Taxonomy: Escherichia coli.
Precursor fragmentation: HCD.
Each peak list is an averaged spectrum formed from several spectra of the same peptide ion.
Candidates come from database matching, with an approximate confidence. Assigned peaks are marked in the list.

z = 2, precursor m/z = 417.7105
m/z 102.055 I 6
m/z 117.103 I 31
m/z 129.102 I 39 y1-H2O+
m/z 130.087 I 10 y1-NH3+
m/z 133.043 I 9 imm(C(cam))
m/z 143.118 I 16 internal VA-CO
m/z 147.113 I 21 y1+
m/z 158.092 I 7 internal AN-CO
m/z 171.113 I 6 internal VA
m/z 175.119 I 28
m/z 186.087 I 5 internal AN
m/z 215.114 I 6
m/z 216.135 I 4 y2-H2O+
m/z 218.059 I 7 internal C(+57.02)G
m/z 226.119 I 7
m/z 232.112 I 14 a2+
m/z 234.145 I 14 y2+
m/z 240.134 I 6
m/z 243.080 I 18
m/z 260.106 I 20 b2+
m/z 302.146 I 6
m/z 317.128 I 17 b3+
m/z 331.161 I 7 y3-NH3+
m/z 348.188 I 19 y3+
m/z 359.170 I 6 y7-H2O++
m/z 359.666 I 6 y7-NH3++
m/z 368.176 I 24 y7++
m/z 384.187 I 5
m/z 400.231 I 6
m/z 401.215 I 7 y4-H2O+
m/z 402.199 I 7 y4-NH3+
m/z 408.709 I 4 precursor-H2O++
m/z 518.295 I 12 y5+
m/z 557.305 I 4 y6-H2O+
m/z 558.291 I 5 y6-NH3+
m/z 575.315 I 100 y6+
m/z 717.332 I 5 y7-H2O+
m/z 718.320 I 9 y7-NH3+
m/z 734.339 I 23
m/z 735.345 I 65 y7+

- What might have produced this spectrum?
  VC(+57.02)GVANSK, confident

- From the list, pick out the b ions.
  b2 and b3.

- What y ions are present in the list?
  y1, y2, y3, y5, y6 and y7.

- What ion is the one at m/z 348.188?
  m/z 348.188 is labelled y3+, which refers to the last 3 residues (NSK), charge 1+.